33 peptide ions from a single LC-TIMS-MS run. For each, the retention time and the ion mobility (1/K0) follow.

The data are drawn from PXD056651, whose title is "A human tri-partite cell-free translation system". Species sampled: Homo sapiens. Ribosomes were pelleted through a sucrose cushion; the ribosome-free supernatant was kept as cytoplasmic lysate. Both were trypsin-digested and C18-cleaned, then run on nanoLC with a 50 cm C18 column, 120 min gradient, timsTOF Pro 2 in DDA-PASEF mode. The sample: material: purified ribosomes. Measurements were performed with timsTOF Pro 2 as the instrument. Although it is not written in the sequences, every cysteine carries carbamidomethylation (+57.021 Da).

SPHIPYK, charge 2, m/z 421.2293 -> 1/K0 0.791, RT 20.1 min
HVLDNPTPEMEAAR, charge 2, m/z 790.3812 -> 1/K0 1.013, RT 39.7 min
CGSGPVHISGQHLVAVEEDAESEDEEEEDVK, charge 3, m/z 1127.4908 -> 1/K0 1.081, RT 57.0 min
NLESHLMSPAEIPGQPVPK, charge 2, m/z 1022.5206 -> 1/K0 1.175, RT 67.6 min
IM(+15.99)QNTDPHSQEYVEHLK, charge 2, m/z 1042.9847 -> 1/K0 1.171, RT 30.3 min
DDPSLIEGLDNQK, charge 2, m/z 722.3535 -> 1/K0 0.984, RT 63.4 min
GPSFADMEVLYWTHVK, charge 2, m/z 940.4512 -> 1/K0 1.202, RT 94.7 min
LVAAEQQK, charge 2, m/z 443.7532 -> 1/K0 0.778, RT 11.7 min
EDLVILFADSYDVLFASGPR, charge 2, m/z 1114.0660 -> 1/K0 1.225, RT 105.7 min
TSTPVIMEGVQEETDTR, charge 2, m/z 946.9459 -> 1/K0 1.137, RT 61.7 min
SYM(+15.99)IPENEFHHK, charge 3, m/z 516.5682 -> 1/K0 0.743, RT 33.9 min
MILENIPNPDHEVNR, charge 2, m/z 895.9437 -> 1/K0 1.104, RT 61.0 min
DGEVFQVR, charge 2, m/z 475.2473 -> 1/K0 0.815, RT 43.9 min
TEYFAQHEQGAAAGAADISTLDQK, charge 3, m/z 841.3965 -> 1/K0 1.070, RT 57.0 min
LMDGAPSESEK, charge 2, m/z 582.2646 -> 1/K0 0.873, RT 22.0 min
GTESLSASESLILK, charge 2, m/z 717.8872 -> 1/K0 1.060, RT 68.9 min
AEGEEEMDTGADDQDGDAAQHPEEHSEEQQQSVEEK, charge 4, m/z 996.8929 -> 1/K0 0.960, RT 26.9 min
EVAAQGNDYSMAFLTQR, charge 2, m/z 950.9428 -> 1/K0 1.109, RT 74.1 min
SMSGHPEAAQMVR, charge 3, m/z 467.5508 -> 1/K0 0.790, RT 22.5 min
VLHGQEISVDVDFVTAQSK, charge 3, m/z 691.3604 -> 1/K0 0.979, RT 71.7 min
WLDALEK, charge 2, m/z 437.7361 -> 1/K0 0.769, RT 57.7 min
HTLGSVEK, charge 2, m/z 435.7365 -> 1/K0 0.787, RT 10.2 min
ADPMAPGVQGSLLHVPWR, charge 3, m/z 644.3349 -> 1/K0 0.888, RT 85.1 min
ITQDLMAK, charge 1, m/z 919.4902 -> 1/K0 1.166, RT 75.9 min
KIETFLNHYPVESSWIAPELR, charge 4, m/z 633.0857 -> 1/K0 0.898, RT 86.5 min
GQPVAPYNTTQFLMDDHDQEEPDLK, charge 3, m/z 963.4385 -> 1/K0 1.050, RT 75.5 min
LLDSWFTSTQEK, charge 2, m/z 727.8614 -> 1/K0 1.003, RT 77.1 min
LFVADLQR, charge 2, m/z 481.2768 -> 1/K0 0.834, RT 58.9 min
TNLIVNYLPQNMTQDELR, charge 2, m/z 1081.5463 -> 1/K0 1.197, RT 91.8 min
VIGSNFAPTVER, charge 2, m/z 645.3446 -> 1/K0 0.939, RT 54.4 min
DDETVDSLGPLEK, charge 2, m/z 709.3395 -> 1/K0 0.959, RT 60.0 min
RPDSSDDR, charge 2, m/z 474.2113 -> 1/K0 0.781, RT 1.1 min
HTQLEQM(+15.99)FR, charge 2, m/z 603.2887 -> 1/K0 0.870, RT 24.3 min